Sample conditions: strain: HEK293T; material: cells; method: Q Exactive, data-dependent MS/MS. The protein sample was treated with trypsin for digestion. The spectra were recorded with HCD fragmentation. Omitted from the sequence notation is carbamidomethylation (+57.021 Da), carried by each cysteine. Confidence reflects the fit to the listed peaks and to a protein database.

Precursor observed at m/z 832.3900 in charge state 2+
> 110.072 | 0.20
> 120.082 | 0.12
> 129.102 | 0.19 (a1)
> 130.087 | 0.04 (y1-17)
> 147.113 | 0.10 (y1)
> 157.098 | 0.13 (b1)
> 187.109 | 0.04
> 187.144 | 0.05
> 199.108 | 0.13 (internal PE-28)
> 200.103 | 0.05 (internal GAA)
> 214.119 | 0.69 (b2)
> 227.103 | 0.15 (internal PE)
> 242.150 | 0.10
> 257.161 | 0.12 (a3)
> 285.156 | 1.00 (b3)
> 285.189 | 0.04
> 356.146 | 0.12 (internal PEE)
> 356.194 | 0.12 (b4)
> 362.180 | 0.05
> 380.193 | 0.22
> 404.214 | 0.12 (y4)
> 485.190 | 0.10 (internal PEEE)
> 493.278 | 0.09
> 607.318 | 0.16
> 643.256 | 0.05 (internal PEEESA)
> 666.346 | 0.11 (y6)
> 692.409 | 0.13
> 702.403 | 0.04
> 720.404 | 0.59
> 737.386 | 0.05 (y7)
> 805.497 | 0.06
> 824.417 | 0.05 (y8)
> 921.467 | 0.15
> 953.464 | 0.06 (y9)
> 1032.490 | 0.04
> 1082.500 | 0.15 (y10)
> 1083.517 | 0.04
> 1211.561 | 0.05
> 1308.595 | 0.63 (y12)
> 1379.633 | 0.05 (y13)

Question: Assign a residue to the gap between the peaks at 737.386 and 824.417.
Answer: The residue mass of serine (S) is 87.032, which matches the gap of 87.031.

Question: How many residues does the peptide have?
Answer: 16 residues in total.

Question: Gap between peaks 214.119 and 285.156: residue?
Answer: The residue mass of alanine (A) is 71.037, which matches the gap of 71.037.

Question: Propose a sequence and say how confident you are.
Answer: [Carbamyl]-LGAAPEEESAYVAGEK (90%)